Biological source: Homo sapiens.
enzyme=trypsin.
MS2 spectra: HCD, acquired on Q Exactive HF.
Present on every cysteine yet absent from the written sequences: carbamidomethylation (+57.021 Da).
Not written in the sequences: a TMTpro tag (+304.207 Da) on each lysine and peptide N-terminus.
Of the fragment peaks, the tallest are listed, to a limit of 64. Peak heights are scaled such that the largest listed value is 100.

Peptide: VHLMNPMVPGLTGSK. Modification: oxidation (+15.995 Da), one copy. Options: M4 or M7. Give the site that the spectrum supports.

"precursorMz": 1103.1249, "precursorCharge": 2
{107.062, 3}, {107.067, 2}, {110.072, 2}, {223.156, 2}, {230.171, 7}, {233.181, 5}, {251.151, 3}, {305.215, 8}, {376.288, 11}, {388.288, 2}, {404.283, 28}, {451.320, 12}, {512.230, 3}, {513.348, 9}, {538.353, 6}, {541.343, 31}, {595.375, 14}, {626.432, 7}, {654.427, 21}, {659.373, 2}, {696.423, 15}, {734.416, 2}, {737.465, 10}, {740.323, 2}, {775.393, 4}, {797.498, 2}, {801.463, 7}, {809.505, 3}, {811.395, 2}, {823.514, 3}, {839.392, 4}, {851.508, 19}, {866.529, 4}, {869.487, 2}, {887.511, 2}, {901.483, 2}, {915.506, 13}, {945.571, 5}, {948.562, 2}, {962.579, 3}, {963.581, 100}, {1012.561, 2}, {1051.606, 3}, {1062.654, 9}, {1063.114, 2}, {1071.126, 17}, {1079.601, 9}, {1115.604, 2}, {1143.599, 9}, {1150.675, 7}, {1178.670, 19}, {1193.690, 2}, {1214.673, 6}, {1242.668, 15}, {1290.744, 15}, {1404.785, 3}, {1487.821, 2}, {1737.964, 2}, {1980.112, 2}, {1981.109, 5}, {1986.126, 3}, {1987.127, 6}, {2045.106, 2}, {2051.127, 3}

Placement on M4 fits b4 at 801.463, b5 at 915.506 and y10 at 1290.744; placement on M7 does not. The modification lies on M4, hence VHLM[Oxidation]NPMVPGLTGSK.

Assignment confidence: very strong, 99%
Fragment assignments:
963.581: y7
541.343: b2
404.283: b1
654.427: b3
851.508: b5-64
1178.670: b8-64
1071.126: parent-64^2
1242.668: b8
696.423: y4
1290.744: y10
595.375: y3
915.506: b5
451.320: y1
376.288: a1
737.465: b4-64
1143.599: b7
1079.601: b7-64
513.348: a2
1062.654: y8
305.215: intact tag
801.463: b4
626.432: a3
538.353: y2
1214.673: a8
945.571: y7-18
866.529: y6
809.505: y5
251.151: int(HL)
1404.785: y11
512.230: int(HLM[Oxidation]N)
1487.821: y12-64
887.511: a5
110.072: imm(H)
1115.604: a7
948.562: b6-64
901.483: y14^2
869.487: y14-64^2
1737.964: y14-64
223.156: int(HL-28)
1193.690: y9
1012.561: b6